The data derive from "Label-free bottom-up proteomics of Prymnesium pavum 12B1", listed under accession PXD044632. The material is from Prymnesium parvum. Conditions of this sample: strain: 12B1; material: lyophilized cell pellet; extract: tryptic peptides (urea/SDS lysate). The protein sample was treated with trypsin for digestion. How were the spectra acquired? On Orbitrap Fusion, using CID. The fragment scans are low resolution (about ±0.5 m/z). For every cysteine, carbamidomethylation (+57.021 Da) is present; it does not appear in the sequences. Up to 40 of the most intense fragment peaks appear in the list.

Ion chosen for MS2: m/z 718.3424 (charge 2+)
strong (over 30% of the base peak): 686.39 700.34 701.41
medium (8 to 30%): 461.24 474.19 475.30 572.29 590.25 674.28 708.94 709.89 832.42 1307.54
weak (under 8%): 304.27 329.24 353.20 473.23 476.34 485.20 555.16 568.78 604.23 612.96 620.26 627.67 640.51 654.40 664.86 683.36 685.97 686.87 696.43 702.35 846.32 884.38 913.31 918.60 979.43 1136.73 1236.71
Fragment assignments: [(461.24, "y4"), (590.25, "y5"), (832.42, "y7"), (979.43, "y8"), (1307.54, "y11"), (654.40, "y11^2"), (329.24, "b3"), (604.23, "b5"), (846.32, "b7"), (572.29, "y5-H2O"), (700.34, "b6-NH3"), (701.41, "b6-NH3 13C")]
Proposed peptide: KAEQM[Oxidation]IEESAQR
Reliability: high, 99%
Elemental formula: C57H98N18O23S | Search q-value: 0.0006 | Taxon: Prymnesium parvum